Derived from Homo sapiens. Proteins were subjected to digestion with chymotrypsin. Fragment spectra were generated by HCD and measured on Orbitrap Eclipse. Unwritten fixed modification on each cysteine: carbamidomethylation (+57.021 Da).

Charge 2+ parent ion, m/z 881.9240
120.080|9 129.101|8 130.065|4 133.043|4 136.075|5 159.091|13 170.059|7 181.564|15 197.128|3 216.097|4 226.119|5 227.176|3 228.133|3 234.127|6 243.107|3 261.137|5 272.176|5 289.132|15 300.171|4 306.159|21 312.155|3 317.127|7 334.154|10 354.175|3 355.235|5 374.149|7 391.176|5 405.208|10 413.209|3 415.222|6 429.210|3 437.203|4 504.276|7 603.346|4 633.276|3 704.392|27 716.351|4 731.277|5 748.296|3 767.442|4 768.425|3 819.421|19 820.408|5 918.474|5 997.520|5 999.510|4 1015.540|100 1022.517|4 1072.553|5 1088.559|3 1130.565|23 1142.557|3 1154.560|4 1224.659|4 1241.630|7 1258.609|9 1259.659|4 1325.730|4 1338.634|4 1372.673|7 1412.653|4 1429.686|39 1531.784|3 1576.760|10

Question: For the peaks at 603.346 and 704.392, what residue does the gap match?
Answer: The difference is 101.046, which corresponds to threonine (T), residue mass 101.048.

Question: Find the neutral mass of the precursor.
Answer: 1761.833 Da; that is (m/z − 1.00728) times 2.

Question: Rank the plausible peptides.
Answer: WFGNQDPVDTVVRTE
Probability correct: 0.99
Could also be: none

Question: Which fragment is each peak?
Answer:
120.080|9[immonium F] 129.101|8[?] 130.065|4[?] 133.043|4[?] 136.075|5[?] 159.091|13[immonium W] 170.059|7[?] 181.564|15[?] 197.128|3[internal PV] 216.097|4[?] 226.119|5[?] 227.176|3[?] 228.133|3[?] 234.127|6[?] 243.107|3[internal NQ] 261.137|5[?] 272.176|5[?] 289.132|15[?] 300.171|4[?] 306.159|21[a2] 312.155|3[internal DPV] 317.127|7[?] 334.154|10[b2] 354.175|3[?] 355.235|5[?] 374.149|7[?] 391.176|5[b3] 405.208|10[y3] 413.209|3[?] 415.222|6[?] 429.210|3[?] 437.203|4[?] 504.276|7[y4] 603.346|4[y5] 633.276|3[b5] 704.392|27[y6] 716.351|4[?] 731.277|5[b6-NH3] 748.296|3[b6] 767.442|4[?] 768.425|3[?] 819.421|19[y7] 820.408|5[?] 918.474|5[?] 997.520|5[y9-H2O] 999.510|4[?] 1015.540|100[y9] 1022.517|4[?] 1072.553|5[?] 1088.559|3[?] 1130.565|23[y10] 1142.557|3[?] 1154.560|4[?] 1224.659|4[?] 1241.630|7[?] 1258.609|9[?] 1259.659|4[?] 1325.730|4[?] 1338.634|4[?] 1372.673|7[y12] 1412.653|4[y13-NH3] 1429.686|39[y13] 1531.784|3[?] 1576.760|10[y14]

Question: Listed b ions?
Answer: b2, b3, b5 and b6.

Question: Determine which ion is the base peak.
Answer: That peak, m/z 1015.540, is y9: the last 9 residues (PVDTVVRTE), charge 1+.

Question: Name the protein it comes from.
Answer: Zinc finger FYVE domain-containing protein 1 (ZFYVE1, Q9HBF4), residues 524 to 538.

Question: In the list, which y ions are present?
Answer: y3, y4, y5, y6, y7, y9, y10, y12, y13 and y14.